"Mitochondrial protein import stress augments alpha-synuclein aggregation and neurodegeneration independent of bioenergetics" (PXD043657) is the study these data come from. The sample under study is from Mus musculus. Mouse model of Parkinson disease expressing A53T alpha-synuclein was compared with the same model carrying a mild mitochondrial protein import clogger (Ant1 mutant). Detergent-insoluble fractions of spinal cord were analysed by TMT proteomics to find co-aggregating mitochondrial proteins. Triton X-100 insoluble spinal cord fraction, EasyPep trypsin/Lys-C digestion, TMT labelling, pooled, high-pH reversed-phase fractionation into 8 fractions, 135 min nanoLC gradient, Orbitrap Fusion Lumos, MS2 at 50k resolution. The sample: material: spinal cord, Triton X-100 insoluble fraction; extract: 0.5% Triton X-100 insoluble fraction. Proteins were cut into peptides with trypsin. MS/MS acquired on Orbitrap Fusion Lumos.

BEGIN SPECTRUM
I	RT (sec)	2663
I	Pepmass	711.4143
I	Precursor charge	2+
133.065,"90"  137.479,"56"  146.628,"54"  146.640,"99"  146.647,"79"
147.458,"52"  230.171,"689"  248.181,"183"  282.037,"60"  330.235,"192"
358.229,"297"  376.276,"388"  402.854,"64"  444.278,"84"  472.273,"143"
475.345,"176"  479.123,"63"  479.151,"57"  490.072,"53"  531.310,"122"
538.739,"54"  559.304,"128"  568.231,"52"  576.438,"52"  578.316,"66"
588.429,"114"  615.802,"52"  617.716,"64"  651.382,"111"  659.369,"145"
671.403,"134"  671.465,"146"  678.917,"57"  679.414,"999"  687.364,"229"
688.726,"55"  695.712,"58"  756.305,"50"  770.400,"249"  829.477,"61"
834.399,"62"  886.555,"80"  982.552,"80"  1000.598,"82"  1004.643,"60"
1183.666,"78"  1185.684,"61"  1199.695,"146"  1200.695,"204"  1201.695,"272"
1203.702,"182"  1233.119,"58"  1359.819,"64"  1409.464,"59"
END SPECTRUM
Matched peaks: y1 +K(+229.16) = 376.276, y2 +V = 475.345, y3 +I = 588.429, b1 +(+229.16)-Q = 358.229, b2 +N = 472.273, b3 +S = 559.304, b4 +Q = 687.364, b5 +M(+15.99) = 834.399, y4-CH4SO = 671.465, y6-CH4SO = 886.555, y7-CH4SO = 1000.598, b5-CH4SO = 770.400, b7-CH4SO = 982.552, a1 = 330.235, a2 = 444.278, a3 = 531.310, a4 = 659.369, p-CH4SO++ = 679.414, intact tag = 230.171
Call: (+229.16)-QNSQM(+15.99)IVK(+229.16)
Confidence: very high
Competing matches: nothing close
Mods: a TMT 6/10/11-plex tag on the N-terminus, oxidation on M5 and a TMT 6/10/11-plex tag on K8 | Formula: C55[13C]8H110N14[15N]2O18S | Precursor mass error: +1.9 ppm | Organism: Mus musculus | Observed mass: 1420.814 Da | Order taken from the database: none